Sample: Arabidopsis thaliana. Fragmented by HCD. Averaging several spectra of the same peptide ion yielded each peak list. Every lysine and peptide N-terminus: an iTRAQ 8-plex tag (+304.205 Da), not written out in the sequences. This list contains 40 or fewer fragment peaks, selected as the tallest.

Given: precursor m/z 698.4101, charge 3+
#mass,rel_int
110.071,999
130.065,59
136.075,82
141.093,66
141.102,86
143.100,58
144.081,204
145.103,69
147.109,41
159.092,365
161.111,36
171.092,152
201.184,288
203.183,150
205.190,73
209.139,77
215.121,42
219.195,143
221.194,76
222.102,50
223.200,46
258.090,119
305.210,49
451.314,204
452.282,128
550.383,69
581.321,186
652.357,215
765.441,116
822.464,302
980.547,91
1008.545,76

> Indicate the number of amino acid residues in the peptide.
The peptide is 12 residues long.

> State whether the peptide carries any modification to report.
Modifications to report: none.

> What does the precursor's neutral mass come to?
2092.208 Da, obtained as 3 × (m/z − 1.00728).

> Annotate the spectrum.
451.31 -> y1 +K; 550.38 -> y2 +V; 452.28 -> b1 +F; 581.32 -> b2 +E; 652.36 -> b3 +A; 765.44 -> b4 +L; 822.46 -> b5 +G; 1008.55 -> b6 +W; 980.55 -> a6; 110.07 -> immonium H; 159.09 -> immonium W; 305.21 -> tag ion

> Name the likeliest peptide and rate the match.
FEALGWHVIWVK (confidence 99%)

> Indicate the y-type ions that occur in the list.
y1 and y2.